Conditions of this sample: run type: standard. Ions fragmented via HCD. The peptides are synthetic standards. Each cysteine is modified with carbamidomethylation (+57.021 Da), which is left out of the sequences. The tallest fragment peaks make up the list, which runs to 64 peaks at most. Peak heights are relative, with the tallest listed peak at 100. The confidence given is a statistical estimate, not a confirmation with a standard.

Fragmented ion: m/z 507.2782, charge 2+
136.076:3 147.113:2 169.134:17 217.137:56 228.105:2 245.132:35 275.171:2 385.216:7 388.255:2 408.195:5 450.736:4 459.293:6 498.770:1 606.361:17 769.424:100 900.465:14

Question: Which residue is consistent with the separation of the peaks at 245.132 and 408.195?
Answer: The gap is 163.063, which matches tyrosine (Y), residue mass 163.063.

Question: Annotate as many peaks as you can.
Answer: {"136.076": "immonium Y", "147.113": "y1", "217.137": "a2", "245.132": "b2", "275.171": "y2", "385.216": "y6++", "388.255": "y3", "408.195": "b3", "450.736": "y7++", "459.293": "y4", "606.361": "y5", "769.424": "y6", "900.465": "y7"}

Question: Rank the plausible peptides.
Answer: LMYFALQK
Match probability: 0.99